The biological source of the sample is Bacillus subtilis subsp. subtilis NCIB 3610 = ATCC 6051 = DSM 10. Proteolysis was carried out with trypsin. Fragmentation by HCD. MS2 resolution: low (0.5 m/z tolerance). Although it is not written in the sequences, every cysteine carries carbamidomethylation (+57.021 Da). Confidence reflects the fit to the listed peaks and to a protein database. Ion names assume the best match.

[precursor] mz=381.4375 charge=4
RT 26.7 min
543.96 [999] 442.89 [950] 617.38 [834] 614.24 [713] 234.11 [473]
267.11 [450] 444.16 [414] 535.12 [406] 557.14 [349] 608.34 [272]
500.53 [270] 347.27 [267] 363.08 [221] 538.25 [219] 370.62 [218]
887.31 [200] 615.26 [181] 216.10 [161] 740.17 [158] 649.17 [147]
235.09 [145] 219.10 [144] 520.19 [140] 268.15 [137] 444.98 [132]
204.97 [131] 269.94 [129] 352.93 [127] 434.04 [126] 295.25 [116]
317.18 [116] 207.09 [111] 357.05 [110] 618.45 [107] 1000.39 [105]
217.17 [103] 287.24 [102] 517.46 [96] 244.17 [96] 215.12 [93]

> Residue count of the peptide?
Number of residues: 13.

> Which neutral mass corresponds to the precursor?
1521.721 Da, where the mass equals 4 times (m/z − 1.00728).

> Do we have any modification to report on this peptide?
None.

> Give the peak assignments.
216.10: y2-H2O, 234.11: y2, 347.27: y3, 363.08: y9+++, 442.89: y7++, 500.53: y8++, 543.96: y9++, 608.34: y10-H2O++, 617.38: y10++

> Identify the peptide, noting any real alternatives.
AAFFSDHREDLSK
Chance of being right: 0.99